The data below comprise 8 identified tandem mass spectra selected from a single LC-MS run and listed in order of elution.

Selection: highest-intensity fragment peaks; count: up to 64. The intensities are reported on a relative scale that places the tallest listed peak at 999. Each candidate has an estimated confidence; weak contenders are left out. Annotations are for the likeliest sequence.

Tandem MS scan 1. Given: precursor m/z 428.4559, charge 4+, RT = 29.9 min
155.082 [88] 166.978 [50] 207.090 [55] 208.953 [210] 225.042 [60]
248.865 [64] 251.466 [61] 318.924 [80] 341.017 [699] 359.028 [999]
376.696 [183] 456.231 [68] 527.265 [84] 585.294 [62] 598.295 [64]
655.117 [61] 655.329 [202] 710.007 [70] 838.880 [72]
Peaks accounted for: y4 (456.23) | y5 +A (527.27) | y6 +A (598.30) | y7 +G (655.33) | y8++ +P (376.70) | y8+++ (251.47)
Best match: EKDQDELTPGAAGHSR
Assignment confidence: 0.90
Share of listed intensity explained: 20%; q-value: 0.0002; Protein: Scaffold attachment factor B2 (Safb2, Q80YR5)

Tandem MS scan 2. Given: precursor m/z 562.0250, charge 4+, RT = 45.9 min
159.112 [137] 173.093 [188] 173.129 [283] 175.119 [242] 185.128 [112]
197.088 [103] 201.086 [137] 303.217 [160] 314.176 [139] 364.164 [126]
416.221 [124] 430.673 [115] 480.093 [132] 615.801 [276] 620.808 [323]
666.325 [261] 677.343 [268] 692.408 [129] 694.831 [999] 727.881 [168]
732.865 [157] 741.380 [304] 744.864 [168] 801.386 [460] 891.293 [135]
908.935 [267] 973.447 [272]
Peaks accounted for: y1 +R (175.12) | y11++ (615.80) | y12++ +T (666.33) | y13++ +G (694.83) | y15++ +NV (801.39) | y17++ +SQ (908.94) | y18++ +E (973.45) | a2 (159.11)
Best match: VSLESQNVGTSTDRDHSGISR
Assignment confidence: 0.90
Share of listed intensity explained: 47%; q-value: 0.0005; Protein: Ras and Rab interactor 3 (Rin3, P59729)

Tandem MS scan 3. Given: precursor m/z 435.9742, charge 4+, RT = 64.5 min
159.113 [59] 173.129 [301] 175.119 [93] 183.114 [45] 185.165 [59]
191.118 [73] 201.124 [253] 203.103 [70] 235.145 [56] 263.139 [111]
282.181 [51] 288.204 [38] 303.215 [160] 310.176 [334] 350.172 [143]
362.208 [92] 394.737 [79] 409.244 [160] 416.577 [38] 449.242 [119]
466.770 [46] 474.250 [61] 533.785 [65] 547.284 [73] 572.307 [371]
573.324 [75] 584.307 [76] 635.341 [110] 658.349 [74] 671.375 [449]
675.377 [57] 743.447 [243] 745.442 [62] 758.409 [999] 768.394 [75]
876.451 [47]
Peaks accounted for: y1 +R (175.12) | y2 +K (303.22) | y4 +ED (547.28) | y5 +K (675.38) | y6++ +L (394.74) | y8++ +YD (533.79) | y9++ +T (584.31) | b2 +VT (201.12) | y5-NH3 (658.35) | b2-H2O (183.11) | a2 (173.13)
Best match: VTEPFTYDLKEDKR
Assignment confidence: 0.99
Share of listed intensity explained: 24%; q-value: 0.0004; Protein: Interferon-activable protein 204 (Ifi204, P0DOV2)

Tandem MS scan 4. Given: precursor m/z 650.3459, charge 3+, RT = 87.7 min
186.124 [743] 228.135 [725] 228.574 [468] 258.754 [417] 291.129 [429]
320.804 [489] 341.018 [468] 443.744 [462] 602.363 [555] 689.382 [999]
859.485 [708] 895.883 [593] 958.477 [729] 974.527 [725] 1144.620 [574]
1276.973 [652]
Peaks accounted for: y6 (689.38) | y8 +GL (859.49) | y11 +AVD (1144.62) | b2 +IN (228.14) | b9-NH3 (958.48)
Best match: INSYVEVAVDGLPSETKK
Assignment confidence: 0.90
Share of listed intensity explained: 38%; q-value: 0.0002; Protein: NEDD4-like E3 ubiquitin-protein ligase WWP2 (Wwp2, Q9DBH0)

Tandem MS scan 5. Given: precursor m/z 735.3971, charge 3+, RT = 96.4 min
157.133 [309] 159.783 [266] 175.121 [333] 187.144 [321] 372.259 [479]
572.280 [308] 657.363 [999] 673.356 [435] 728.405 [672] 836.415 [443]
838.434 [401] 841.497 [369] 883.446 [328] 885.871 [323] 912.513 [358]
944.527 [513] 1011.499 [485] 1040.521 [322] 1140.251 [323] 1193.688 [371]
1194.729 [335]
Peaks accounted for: y1 +R (175.12) | y7 (657.36) | y8 +A (728.41) | y9 +L (841.50) | y10 +A (912.51) | y13 +PAL (1193.69) | b10 (1011.50) | b14-H2O++ (673.36)
Best match: GRDAGLSPEQPALALAGVAASPR
Assignment confidence: 0.90
Share of listed intensity explained: 46%; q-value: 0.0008; Protein: Nuclear factor of activated T-cells, cytoplasmic 2 (Nfatc2, Q60591)

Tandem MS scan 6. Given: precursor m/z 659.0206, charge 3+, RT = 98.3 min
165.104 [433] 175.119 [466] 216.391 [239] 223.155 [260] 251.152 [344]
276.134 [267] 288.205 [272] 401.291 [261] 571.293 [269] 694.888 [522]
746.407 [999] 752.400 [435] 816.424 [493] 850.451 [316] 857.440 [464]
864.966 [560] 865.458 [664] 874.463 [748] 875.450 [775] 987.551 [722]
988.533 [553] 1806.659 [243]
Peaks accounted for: y1 +R (175.12) | y2 +I (288.21) | y3 +I (401.29) | y6 +TED (746.41) | y7 +Q (874.46) | y8 +I (987.55) | y15++ (850.45) | b2 +FQ (276.13) | y7-NH3 (857.44)
Best match: FQDAGKEVIIQTEDIIR
Assignment confidence: 0.90
Share of listed intensity explained: 44%; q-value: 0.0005; Protein: Exocyst complex component 6 (Exoc6, Q8R313)

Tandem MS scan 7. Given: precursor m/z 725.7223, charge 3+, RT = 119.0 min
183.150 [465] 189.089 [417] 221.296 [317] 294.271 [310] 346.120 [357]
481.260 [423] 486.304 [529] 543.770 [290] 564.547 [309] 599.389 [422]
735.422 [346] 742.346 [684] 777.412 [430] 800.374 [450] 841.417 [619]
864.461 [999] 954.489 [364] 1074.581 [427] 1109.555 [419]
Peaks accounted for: y6 (742.35) | y7 +V (841.42) | y8 +I (954.49) | b7 (735.42) | b8 +E (864.46) | b9++ +P (481.26) | b10 +I (1074.58) | y7-CH4SO (777.41)
Best match: LHAVVSQEPIFIVTEFM[+15.9949]AK
Assignment confidence: 0.90
Share of listed intensity explained: 50%; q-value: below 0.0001; Protein: Tyrosine-protein kinase HCK (Hck, P08103)

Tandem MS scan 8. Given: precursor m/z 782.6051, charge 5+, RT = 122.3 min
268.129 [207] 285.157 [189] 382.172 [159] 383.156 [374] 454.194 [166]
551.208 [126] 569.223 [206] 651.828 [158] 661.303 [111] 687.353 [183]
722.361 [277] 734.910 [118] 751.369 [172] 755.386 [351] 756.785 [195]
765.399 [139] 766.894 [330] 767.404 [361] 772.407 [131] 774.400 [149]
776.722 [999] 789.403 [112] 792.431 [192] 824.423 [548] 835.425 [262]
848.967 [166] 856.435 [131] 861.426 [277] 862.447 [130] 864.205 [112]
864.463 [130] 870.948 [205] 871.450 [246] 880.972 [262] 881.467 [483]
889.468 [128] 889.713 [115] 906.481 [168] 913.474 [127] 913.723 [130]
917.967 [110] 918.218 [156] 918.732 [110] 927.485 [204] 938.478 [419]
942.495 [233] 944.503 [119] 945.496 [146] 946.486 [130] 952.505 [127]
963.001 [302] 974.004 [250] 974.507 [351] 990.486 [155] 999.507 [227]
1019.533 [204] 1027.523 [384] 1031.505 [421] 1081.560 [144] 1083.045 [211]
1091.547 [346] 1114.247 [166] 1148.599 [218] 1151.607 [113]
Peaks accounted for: y8 (861.43) | y9 +E (990.49) | y14++ (766.89) | y15++ +H (835.43) | y16++ +A (870.95) | y17++ +L (927.49) | y18++ +A (963.00) | y19++ +E (1027.52) | y20++ +Q (1091.55) | y22+++ +AL (789.40) | y31+++ (1151.61) | b13++ (772.41) | b15++ +AL (864.46) | y13-H2O++ (722.36) | y20-NH3++ (1083.05) | b18-H2O++ (1019.53) | y16++ isotope (871.45)
Best match: LQNTLNEQRVEFAALQEALAHALTEKEGTDQELAK
Assignment confidence: 0.90
Share of listed intensity explained: 27%; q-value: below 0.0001; Protein: Nuclear mitotic apparatus protein 1 (Numa1, E9Q7G0)

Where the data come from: Sample origin: Mus musculus. enzyme=trypsin. For these measurements the instrument was Orbitrap Exploris 480 and fragmentation was done by HCD.